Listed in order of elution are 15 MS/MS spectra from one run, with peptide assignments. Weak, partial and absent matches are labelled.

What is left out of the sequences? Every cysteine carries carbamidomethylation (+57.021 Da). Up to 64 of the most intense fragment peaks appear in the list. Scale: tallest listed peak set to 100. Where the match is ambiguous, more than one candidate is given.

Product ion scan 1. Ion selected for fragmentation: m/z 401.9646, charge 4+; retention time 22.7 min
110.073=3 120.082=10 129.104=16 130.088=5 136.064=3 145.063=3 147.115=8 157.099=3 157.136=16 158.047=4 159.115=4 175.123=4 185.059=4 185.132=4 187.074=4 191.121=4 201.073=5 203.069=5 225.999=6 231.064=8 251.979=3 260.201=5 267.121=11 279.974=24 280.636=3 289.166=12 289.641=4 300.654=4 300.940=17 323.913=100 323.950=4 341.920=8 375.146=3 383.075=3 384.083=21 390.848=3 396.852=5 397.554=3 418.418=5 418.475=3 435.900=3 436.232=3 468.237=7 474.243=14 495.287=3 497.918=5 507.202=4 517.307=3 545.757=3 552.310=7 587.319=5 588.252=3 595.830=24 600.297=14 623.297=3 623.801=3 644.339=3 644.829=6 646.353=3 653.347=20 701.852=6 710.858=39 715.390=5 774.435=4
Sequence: LAN(deam)DSNSKKEEQIK (confidence 0.90)
Peak annotations: 129.104 -> y1-H2O | 130.088 -> y1-NH3 | 147.115 -> y1 | 157.136 -> a2 | 185.132 -> b2 | 260.201 -> y2 | 397.554 -> y10+++ | 435.900 -> y11+++ | 436.232 -> y11+++ 13C | 474.243 -> y12+++ | 495.287 -> y8++ | 497.918 -> y13+++ | 517.307 -> y4 | 552.310 -> y9++ | 587.319 -> y10-NH3++ | 595.830 -> y10++ | 600.297 -> b11-H2O++ | 644.339 -> y11-H2O++ | 644.829 -> y11-NH3++ | 646.353 -> y5 | 653.347 -> y11++ | 701.852 -> y12-H2O++ | 710.858 -> y12++ | 774.435 -> y6

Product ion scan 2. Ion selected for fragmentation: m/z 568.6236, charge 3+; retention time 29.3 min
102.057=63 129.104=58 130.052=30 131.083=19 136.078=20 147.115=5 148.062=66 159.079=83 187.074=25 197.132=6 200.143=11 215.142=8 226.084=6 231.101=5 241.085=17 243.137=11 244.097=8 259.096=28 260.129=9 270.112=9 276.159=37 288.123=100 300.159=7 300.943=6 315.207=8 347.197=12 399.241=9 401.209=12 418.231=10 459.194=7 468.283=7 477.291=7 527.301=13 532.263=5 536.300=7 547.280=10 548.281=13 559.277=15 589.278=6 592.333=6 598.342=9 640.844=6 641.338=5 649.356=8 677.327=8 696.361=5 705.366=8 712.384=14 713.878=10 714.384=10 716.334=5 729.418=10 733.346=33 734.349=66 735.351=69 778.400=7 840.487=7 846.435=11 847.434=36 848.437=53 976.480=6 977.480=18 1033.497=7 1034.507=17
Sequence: RIEQANKLTENEEE as its M+1 isotope (confidence 0.99)
Peak annotations: 102.057 -> E immonium | 130.052 -> y1-H2O | 148.062 -> y1 | 259.096 -> y2-H2O | 399.241 -> b3 | 468.283 -> b8-H2O++ | 477.291 -> b8++ | 527.301 -> b4 | 592.333 -> b10++ | 598.342 -> b5 | 640.844 -> b11-NH3++ | 649.356 -> b11++ | 705.366 -> b12-NH3++ | 712.384 -> b6 | 713.878 -> b12++ | 714.384 -> b12++ 13C | 778.400 -> b13++ | 840.487 -> b7

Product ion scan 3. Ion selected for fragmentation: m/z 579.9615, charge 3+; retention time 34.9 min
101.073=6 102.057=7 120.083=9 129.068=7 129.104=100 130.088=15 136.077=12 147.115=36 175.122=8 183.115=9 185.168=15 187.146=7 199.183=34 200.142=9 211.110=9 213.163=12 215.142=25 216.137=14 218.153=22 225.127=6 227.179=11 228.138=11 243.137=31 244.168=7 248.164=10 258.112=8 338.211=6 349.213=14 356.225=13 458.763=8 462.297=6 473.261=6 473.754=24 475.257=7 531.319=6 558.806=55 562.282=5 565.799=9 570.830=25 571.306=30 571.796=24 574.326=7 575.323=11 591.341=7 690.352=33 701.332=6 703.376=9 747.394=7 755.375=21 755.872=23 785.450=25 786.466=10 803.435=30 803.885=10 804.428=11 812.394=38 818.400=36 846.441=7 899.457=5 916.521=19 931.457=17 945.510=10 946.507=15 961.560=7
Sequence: LNEERFDNQEITTK as its M+1 isotope (confidence 0.99)
Peak annotations: 101.073 -> Q immonium | 102.057 -> E immonium | 120.083 -> F immonium | 129.104 -> y1-H2O | 130.088 -> y1-NH3 | 147.115 -> y1 | 200.142 -> a2 | 211.110 -> b2-NH3 | 228.138 -> b2 | 248.164 -> y2 | 349.213 -> y3 | 462.297 -> y4 | 591.341 -> y5 | 755.375 -> y12++ | 755.872 -> y12++ 13C | 803.885 -> y13-NH3++ | 812.394 -> y13++ | 931.457 -> y8-NH3

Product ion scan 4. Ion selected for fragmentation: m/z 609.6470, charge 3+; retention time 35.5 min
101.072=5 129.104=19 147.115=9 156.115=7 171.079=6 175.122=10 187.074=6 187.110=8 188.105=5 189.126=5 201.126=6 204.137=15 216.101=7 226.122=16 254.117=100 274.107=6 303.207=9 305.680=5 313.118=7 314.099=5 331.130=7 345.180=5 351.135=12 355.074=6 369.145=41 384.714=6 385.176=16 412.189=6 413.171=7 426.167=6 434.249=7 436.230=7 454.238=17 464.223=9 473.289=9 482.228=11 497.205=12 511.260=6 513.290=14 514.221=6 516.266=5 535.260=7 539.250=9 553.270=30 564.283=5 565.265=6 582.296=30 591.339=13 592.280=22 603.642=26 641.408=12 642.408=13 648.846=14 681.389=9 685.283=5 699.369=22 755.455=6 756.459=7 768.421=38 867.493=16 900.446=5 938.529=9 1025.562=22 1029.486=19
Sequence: QSDVTN(deam)GVSAVSAHQAVR (confidence 0.98)
Peak annotations: 101.072 -> a1 | 175.122 -> y1 | 188.105 -> a2 | 216.101 -> b2 | 274.107 -> int. TN(deam)G | 305.680 -> y5++ | 313.118 -> b3-H2O | 314.099 -> b3-NH3 | 331.130 -> b3 | 345.180 -> int. SAVS | 384.714 -> y7++ | 412.189 -> b4-H2O | 413.171 -> b4-NH3 | 434.249 -> y8++ | 473.289 -> y4 | 513.290 -> y10++ | 514.221 -> b5-NH3 | 603.642 -> parent-H2O+++ | 648.846 -> y13++ | 681.389 -> y6 | 685.283 -> b7-H2O | 699.369 -> y14++ | 768.421 -> y7 | 867.493 -> y8 | 938.529 -> y9 | 1025.562 -> y10

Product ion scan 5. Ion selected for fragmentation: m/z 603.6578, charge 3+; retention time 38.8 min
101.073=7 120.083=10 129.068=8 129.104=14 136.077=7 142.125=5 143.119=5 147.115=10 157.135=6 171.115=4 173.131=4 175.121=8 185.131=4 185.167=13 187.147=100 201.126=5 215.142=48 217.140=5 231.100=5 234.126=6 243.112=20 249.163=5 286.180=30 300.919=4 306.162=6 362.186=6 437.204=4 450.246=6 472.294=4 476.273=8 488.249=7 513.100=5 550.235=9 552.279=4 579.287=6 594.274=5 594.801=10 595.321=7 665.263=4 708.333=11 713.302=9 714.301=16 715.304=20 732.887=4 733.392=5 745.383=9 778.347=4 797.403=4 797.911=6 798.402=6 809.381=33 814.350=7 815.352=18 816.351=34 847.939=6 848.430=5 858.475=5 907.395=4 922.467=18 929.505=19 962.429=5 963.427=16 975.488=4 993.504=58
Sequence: ITESTNSLENLTTEKK as its M+1 isotope (confidence 0.40); alternatively other (confidence 0.60)
Peak annotations: 129.104 -> y1-H2O | 147.115 -> y1 | 187.147 -> a2 | 215.142 -> b2 | 732.887 -> y13++ | 733.392 -> y13++ 13C | 797.403 -> y14++ | 797.911 -> y14++ 13C | 847.939 -> y15++ | 975.488 -> b9

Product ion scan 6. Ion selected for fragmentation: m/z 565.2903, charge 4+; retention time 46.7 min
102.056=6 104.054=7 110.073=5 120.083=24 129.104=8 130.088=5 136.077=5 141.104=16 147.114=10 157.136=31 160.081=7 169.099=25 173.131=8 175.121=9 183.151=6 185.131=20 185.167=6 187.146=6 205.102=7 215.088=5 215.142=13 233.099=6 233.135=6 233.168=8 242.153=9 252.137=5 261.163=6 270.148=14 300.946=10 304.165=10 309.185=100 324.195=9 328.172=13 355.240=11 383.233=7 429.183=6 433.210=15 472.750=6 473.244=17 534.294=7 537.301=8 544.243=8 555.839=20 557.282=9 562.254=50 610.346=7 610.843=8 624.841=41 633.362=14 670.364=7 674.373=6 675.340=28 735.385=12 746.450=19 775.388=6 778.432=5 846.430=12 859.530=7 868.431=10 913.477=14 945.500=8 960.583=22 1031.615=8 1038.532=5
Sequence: AINDKEEIKPMAEIIEEER as its M+1 isotope (confidence 0.50); alternatively AIN(deam)DKEEIKPMAEIIEEER (confidence 0.15); alternatively other (confidence 0.35)
The extra dalton could be deamidation or an isotope peak.
Peak annotations, taking the likeliest candidate: 102.056 -> E immonium | 104.054 -> M immonium | 157.136 -> a2 | 175.121 -> y1 | 185.131 -> b2 | 304.165 -> y2 | 429.183 -> int. PMAE | 433.210 -> y3 | 544.243 -> y4-H2O | 562.254 -> y4 | 675.340 -> y5 | 735.385 -> b13++ | 913.477 -> b8

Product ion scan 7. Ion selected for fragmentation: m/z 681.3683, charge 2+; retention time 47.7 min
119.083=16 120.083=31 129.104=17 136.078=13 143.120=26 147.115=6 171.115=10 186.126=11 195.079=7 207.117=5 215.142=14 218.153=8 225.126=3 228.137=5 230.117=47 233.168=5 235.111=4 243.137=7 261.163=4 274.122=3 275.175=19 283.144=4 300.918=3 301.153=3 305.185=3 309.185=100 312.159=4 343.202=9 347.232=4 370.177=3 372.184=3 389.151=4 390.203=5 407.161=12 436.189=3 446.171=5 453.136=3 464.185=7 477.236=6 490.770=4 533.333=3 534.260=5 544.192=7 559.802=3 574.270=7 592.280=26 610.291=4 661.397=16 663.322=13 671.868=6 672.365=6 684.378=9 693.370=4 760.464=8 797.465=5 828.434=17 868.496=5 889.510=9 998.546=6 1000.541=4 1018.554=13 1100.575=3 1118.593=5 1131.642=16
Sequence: ELSYAIHELTGK as its M+1 isotope (confidence 0.90)
Peak annotations: 129.104 -> y1-H2O | 136.078 -> Y immonium | 147.115 -> y1 | 186.126 -> y2-H2O | 215.142 -> a2 | 225.126 -> b2-H2O | 243.137 -> b2 | 305.185 -> y3 | 312.159 -> b3-H2O | 559.802 -> y10++ | 671.868 -> parent-H2O++ | 672.365 -> parent-H2O++ 13C | 684.378 -> y6 | 797.465 -> y7 | 868.496 -> y8 | 1100.575 -> y10-H2O | 1118.593 -> y10

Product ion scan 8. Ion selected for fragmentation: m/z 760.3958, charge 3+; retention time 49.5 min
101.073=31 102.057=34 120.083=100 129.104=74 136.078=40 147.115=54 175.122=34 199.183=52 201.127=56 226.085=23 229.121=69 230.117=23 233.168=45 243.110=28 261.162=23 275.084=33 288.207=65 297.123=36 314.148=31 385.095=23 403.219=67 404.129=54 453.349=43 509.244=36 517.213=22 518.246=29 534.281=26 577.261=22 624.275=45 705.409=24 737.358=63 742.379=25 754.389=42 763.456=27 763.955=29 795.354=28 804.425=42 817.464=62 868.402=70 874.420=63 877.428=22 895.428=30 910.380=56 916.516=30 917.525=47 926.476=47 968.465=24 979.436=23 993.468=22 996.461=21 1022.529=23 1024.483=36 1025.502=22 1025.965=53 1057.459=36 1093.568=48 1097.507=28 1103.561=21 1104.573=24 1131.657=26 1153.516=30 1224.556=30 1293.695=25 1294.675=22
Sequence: QNAISAYEKDVNQPSLEMIK as its M+1 isotope (confidence 0.75); alternatively other (confidence 0.25)
Peak annotations: 101.073 -> a1 | 102.057 -> E immonium | 129.104 -> y1-H2O | 136.078 -> Y immonium | 147.115 -> y1 | 226.085 -> b2-NH3 | 243.110 -> b2 | 297.123 -> b3-NH3 | 314.148 -> b3 | 754.389 -> parent-NH3+++ | 817.464 -> y7 | 874.420 -> y15-NH3++ | 877.428 -> b8 | 926.476 -> y16++

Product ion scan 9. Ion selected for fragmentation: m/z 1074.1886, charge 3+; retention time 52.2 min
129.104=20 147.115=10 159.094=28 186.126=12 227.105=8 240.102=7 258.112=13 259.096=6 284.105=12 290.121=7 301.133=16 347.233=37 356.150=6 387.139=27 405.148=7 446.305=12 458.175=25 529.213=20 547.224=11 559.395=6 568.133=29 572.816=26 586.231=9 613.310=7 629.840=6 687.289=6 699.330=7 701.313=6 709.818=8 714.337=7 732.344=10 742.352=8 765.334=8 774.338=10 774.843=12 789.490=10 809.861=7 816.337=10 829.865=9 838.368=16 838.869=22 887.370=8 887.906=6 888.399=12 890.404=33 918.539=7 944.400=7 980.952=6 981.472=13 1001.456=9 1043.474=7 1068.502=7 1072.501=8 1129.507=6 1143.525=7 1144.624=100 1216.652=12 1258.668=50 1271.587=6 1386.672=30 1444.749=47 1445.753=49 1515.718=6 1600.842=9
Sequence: EQM(ox)AAGKPETTEEEAGVWNPEETELVSLK as its M+2 isotope (confidence 0.99)
Peak annotations: 129.104 -> y1-H2O | 147.115 -> y1 | 159.094 -> W immonium | 186.126 -> int. GK | 227.105 -> int. PE | 240.102 -> b2-H2O | 258.112 -> b2 | 259.096 -> int. EE | 290.121 -> int. M(ox)AA | 301.133 -> int. WN | 347.233 -> y3 | 356.150 -> int. PEE | 387.139 -> b3-H2O | 405.148 -> b3 | 446.305 -> y4 | 458.175 -> b4-H2O | 529.213 -> b5-H2O | 547.224 -> b5 | 572.816 -> y10++ | 586.231 -> b6-H2O | 629.840 -> y11++ | 687.289 -> int. PETTEE | 699.330 -> int. PEETEL | 709.818 -> b13++ | 714.337 -> b7-H2O | 732.344 -> b7 | 765.334 -> b14-H2O++ | 774.338 -> b14++ | 774.843 -> b14++ 13C | 809.861 -> b15++ | 838.368 -> b16++ | 838.869 -> b16++ 13C | 887.906 -> b17++ | 980.952 -> b18++ | 1144.624 -> y10 | 1258.668 -> y11 | 1444.749 -> y12 | 1445.753 -> y12 13C | 1600.842 -> y14

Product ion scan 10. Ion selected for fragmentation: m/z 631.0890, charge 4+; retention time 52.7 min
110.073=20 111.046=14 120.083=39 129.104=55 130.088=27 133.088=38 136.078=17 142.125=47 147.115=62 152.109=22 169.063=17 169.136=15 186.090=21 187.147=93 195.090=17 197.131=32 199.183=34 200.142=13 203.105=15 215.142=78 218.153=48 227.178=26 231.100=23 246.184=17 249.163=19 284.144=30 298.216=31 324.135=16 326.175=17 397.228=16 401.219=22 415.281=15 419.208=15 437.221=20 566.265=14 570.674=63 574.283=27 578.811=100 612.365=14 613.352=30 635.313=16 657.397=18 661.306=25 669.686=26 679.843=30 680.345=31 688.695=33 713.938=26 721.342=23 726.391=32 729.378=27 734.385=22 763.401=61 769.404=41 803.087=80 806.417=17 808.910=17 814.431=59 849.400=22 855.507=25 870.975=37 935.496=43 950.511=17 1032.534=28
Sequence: LTEIGHEIGLVSDERYETFLAK as its M+1 isotope (confidence 0.99)
Peak annotations: 110.073 -> H immonium | 120.083 -> F immonium | 129.104 -> y1-H2O | 130.088 -> y1-NH3 | 136.078 -> Y immonium | 147.115 -> y1 | 187.147 -> a2 | 195.090 -> int. GH | 197.131 -> b2-H2O | 200.142 -> y2-H2O | 203.105 -> int. TE-CO | 215.142 -> b2 | 218.153 -> y2 | 231.100 -> int. TE | 324.135 -> int. GHE | 437.221 -> int. EIGH | 578.811 -> y9++ | 669.686 -> y17+++ | 679.843 -> y11++ | 680.345 -> y11++ 13C | 688.695 -> y18+++ | 726.391 -> y19+++ | 729.378 -> y12++ | 769.404 -> y20+++ | 803.087 -> y21+++ | 814.431 -> y14++ | 870.975 -> y15++ | 935.496 -> y16++ | 950.511 -> b9 | 1032.534 -> y18++

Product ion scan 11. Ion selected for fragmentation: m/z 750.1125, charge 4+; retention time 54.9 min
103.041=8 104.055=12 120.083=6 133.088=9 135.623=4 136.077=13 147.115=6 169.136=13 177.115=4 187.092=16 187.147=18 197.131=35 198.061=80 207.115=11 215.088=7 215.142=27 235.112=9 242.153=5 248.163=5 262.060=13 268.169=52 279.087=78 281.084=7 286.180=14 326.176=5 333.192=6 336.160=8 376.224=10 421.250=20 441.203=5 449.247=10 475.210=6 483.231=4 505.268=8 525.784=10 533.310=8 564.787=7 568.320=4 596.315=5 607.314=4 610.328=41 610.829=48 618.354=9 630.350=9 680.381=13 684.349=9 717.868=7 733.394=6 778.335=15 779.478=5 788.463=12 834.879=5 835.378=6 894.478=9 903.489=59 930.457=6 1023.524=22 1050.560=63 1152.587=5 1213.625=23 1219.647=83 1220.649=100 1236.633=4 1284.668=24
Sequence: NNGGGHANHSFFWEILSPTGGGEPTGEVK as its M+1 isotope (confidence 0.55); alternatively other (confidence 0.45)
Peak annotations: 120.083 -> F immonium | 147.115 -> y1 | 564.787 -> y12++ | 630.350 -> y6 | 778.335 -> b14++ | 834.879 -> b15++ | 835.378 -> b15++ 13C | 930.457 -> y10

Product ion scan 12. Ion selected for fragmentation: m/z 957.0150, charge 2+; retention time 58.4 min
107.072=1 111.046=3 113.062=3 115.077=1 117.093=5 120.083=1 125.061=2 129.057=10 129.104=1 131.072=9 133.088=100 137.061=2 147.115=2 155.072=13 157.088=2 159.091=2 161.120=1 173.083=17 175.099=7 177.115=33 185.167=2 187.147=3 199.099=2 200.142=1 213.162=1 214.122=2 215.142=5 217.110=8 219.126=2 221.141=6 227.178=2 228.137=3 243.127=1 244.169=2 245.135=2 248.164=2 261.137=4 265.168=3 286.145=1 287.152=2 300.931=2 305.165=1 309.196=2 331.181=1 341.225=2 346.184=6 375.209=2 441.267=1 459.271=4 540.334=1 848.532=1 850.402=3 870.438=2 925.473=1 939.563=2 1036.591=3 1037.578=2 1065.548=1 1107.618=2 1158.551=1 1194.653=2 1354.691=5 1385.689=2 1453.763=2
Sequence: TIMLVCSAGMSTSLLVTK as its M+1 isotope (confidence 0.90)
Peak annotations: 129.104 -> y1-H2O | 147.115 -> y1 | 187.147 -> a2 | 215.142 -> b2 | 248.164 -> y2 | 346.184 -> b3 | 459.271 -> b4 | 540.334 -> b5-H2O | 1036.591 -> y10 | 1107.618 -> y11 | 1194.653 -> y12 | 1354.691 -> y13 | 1453.763 -> y14

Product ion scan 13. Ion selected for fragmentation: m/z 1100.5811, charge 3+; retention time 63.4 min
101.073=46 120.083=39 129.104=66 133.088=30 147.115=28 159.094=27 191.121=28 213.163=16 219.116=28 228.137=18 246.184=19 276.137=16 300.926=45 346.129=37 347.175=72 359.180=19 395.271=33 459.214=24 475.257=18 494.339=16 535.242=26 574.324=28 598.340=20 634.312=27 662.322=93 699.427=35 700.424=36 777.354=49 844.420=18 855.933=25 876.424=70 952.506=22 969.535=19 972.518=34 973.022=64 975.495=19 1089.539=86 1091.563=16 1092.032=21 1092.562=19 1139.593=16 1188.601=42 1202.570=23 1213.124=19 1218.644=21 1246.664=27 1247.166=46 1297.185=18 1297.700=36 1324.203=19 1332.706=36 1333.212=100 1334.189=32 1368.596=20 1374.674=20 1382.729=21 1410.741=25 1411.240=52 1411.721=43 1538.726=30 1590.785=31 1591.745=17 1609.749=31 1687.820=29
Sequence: AFQMGVATGSATAFSDDLATKEN(deam)ILALVNDVK as its M+1 isotope (confidence 0.45); alternatively AFQMGVATGSATAFSDDLATKENILALVNDVK as its M+2 isotope (confidence 0.45)
The extra dalton could be deamidation or an isotope peak.
Peak annotations, taking the likeliest candidate: 101.073 -> Q immonium | 120.083 -> F immonium | 129.104 -> y1-H2O | 147.115 -> y1 | 191.121 -> a2 | 219.116 -> b2 | 228.137 -> int. GVA | 246.184 -> y2 | 347.175 -> b3 | 359.180 -> int. MGVA | 475.257 -> y4 | 535.242 -> b5 | 574.324 -> y5 | 634.312 -> b6 | 1092.032 -> b22-NH3++ | 1139.593 -> y21++ | 1218.644 -> y23++ | 1247.166 -> y24++ | 1297.700 -> y25++ | 1324.203 -> y26-H2O++ | 1333.212 -> y26++ | 1382.729 -> y27++ | 1411.240 -> y28++

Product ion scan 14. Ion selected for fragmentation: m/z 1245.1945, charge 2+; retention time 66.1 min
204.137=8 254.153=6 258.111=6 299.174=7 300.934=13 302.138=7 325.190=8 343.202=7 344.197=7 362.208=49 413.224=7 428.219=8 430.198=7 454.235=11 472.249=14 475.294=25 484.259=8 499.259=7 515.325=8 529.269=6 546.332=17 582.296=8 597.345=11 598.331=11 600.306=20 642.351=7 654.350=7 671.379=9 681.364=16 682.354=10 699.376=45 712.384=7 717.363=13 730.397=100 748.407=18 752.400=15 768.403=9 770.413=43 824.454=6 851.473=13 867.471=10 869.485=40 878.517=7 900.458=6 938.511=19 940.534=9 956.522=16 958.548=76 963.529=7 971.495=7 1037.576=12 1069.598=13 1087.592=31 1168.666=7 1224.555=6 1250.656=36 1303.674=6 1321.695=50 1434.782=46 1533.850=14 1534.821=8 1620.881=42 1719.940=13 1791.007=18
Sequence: GLTAEQVAVSVIAYEPIW(ox)AIGTGK (confidence 0.90)
Peak annotations: 204.137 -> y2 | 254.153 -> b3-H2O | 258.111 -> int. EQ | 299.174 -> int. QVA | 302.138 -> int. TAE | 325.190 -> b4-H2O | 343.202 -> b4 | 344.197 -> y4-H2O | 362.208 -> y4 | 413.224 -> int. PIW(ox) | 428.219 -> int. AEQV | 430.198 -> int. TAEQ | 454.235 -> b5-H2O | 472.249 -> b5 | 475.294 -> y5 | 484.259 -> int. PIW(ox)A | 546.332 -> y6 | 582.296 -> b6-H2O | 597.345 -> int. PIW(ox)AI | 600.306 -> b6 | 671.379 -> a7 | 681.364 -> b7-H2O | 682.354 -> b7-NH3 | 699.376 -> b7 | 730.397 -> y7-H2O | 748.407 -> y7 | 752.400 -> b8-H2O | 770.413 -> b8 | 851.473 -> b9-H2O | 869.485 -> b9 | 938.511 -> b10-H2O | 940.534 -> y9-H2O | 956.522 -> b10 | 958.548 -> y9 | 1037.576 -> b11-H2O | 1087.592 -> y10 | 1168.666 -> b12 | 1250.656 -> y11 | 1303.674 -> y12-H2O | 1321.695 -> y12 | 1434.782 -> y13 | 1533.850 -> y14 | 1620.881 -> y15 | 1719.940 -> y16

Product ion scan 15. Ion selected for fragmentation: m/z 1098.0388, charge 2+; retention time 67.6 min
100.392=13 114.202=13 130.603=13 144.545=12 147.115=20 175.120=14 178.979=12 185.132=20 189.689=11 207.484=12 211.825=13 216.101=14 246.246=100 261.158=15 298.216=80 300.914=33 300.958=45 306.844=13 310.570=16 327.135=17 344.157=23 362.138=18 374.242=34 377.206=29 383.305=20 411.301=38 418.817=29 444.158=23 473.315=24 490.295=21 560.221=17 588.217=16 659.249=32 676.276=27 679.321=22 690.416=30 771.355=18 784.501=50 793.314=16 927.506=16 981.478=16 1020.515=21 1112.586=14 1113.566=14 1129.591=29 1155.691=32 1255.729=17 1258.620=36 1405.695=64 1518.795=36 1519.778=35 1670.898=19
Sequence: TNQM(ox)NALFEFYESLLTEK as its M+1 isotope (confidence 0.99)
Peak annotations: 147.115 -> y1 | 216.101 -> b2 | 327.135 -> b3-NH3 | 344.157 -> b3 | 377.206 -> y3 | 490.295 -> y4 | 588.217 -> b5-NH3 | 659.249 -> b6-NH3 | 676.276 -> b6 | 690.416 -> y6 | 771.355 -> b7-H2O | 981.478 -> y16-NH3++ | 1112.586 -> y9-NH3 | 1129.591 -> y9 | 1258.620 -> y10 | 1405.695 -> y11 | 1518.795 -> y12

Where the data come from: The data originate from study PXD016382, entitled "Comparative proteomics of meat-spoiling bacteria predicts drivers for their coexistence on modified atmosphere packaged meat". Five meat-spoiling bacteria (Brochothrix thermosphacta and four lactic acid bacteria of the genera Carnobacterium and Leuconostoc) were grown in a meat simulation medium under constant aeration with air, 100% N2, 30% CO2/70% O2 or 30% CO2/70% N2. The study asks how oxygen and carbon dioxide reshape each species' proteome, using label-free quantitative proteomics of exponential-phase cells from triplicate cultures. The sample: material: bacterial cells; medium: meat simulation medium; time: exponential growth phase. Protease: trypsin. For these measurements the instrument was Q Exactive HF-X and fragmentation was done by HCD.